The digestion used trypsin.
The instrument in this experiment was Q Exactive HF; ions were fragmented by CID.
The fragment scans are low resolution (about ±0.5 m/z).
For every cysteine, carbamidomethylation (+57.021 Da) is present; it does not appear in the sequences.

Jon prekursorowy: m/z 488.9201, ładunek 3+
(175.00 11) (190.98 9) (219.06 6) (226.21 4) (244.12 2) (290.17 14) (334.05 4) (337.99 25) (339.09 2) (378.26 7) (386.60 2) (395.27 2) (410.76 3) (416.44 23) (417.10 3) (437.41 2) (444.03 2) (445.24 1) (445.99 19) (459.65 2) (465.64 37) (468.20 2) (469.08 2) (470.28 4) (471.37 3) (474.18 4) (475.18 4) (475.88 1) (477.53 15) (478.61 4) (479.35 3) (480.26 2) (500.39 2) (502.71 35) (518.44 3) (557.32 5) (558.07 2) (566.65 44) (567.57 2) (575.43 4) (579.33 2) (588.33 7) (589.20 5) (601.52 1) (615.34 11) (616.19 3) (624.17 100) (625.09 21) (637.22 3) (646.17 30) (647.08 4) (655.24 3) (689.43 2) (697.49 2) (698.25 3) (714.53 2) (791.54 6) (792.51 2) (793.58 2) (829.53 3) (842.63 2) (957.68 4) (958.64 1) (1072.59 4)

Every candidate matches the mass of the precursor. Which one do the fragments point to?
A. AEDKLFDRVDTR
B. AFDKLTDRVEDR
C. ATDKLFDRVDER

Select B (AFDKLTDRVEDR).

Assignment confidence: near certain, 99%
Fragment assignments: y(1) at 175.00, a(2) at 190.98, b(2) at 219.06, y(2) at 290.17, b(3) at 334.05, y(5)²⁺ at 337.99, y(10)³⁺ at 416.44, y(7)²⁺ at 445.99, y(11)³⁺ or b(8)-H2O²⁺ at 465.64, b(8)²⁺ at 474.18, y(8)²⁺ at 502.71, y(9)²⁺ at 566.65, b(5) at 575.43, b(10)²⁺ at 588.33, y(10)²⁺ at 624.17, b(11)²⁺ at 646.17, b(7) at 791.54, b(7) 13C at 792.51